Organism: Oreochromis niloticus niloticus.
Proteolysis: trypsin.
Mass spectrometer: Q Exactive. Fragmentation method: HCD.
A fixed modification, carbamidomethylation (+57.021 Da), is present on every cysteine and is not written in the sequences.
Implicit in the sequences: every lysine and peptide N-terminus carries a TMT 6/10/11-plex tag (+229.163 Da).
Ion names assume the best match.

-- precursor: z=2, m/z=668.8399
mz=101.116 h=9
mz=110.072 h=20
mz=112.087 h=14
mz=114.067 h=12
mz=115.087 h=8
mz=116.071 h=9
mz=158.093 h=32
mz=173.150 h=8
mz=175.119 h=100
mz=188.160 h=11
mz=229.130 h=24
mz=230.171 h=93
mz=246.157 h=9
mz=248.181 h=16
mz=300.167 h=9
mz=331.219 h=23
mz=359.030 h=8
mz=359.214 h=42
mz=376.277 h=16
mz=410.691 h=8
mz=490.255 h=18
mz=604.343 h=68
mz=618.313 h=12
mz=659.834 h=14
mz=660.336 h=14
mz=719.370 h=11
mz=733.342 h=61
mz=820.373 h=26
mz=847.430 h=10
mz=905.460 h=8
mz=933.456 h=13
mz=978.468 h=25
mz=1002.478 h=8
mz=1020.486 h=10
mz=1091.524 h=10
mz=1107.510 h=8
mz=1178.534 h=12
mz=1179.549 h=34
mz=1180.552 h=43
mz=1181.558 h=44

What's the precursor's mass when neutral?
A neutral mass of 1335.665 Da follows from (m/z − 1.00728) × 2.

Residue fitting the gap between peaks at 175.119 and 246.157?
The separation is 71.038, consistent with alanine (A) at residue mass 71.037.

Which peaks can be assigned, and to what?
mz,ion
175.119,y1 +R
246.157,y2 +A
604.343,y6
719.370,y7 +D
847.430,y8 +Q
978.468,y9 +M
359.214,b1 +E
490.255,b2 +M
618.313,b3 +Q
733.342,b4 +D
820.373,b5 +S
933.456,b6 +L
1020.486,b7 +S
1091.524,b8 +A
158.093,y1-NH3
229.130,y2-NH3
300.167,y3-NH3
1002.478,b7-H2O
331.219,a1
905.460,a6
659.834,precursor-H2O++
112.087,R-NH3 immonium
230.171,intact tag
660.336,precursor-H2O++ isotope

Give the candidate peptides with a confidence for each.
EMQDSLSAAR [confident]

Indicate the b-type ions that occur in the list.
b1, b2, b3, b4, b5, b6, b7 and b8.

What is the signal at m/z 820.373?
m/z 820.373 = b5; the first 5 residues (EMQDS), charge 1+.

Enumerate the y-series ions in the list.
y1, y2, y6, y7, y8 and y9.